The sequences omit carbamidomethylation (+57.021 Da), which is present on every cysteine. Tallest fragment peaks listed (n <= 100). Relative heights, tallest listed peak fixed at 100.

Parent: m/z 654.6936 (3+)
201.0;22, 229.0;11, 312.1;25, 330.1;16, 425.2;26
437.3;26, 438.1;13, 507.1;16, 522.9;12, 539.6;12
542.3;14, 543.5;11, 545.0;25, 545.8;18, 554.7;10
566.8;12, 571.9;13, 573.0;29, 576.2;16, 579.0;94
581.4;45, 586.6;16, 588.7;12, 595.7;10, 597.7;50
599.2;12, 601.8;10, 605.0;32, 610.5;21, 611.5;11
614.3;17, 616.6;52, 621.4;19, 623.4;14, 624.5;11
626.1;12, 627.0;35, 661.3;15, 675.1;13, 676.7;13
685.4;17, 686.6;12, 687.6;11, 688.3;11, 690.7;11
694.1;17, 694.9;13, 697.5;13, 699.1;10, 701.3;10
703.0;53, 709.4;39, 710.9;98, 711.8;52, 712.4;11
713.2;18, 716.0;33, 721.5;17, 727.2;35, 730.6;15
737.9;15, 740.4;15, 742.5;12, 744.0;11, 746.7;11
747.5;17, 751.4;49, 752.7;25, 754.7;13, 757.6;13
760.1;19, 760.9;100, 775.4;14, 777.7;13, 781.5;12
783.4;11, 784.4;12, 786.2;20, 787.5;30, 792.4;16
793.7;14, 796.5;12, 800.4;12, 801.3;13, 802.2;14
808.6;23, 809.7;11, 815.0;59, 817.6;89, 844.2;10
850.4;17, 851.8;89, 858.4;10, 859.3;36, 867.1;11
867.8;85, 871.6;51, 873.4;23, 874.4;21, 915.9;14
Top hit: DLTLVVKSAVFREDKQN [99%]
Modified residues: none | Calculated mass: 1961.0582 Da | Matched intensity: 26% | Protein: Single-stranded TG1-3 DNA-binding protein (tcg1, Q9HEQ9) | Species: Schizosaccharomyces pombe | Stretches of unproven order: S8-D14, Q16-N17
Ions assigned: 229.0 -> b2+ | 330.1 -> b3+ | 542.3 -> b5+ | 597.7 -> y10++ | 616.6 -> y16+++ | 661.3 -> y11++ | 710.9 -> y12++ | 751.4 -> b7-H2O+ or y13-H2O++ | 760.9 -> y13++ | 787.5 -> b14++ | 851.8 -> b15++ | 867.8 -> y15++

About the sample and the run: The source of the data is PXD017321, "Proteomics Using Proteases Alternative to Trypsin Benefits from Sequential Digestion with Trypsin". The sample was obtained from Schizosaccharomyces pombe OY26. The study compares proteases alternative to trypsin (elastase, AspN, GluC, chymotrypsin, proteinase K), alone or in sequential digestion with trypsin, for protein identification and sequence coverage in fission yeast whole cell lysates. The runs deposited here are replicate digests of one lysate with AspN or GluC. Sample details: strain: oy26; material: whole cell lysate; extract: in-gel digest with AspN. Cleavage enzyme: Asp-N. MS2 spectra: CID, acquired on LTQ Orbitrap Elite. MS2 resolution: low (0.5 m/z tolerance).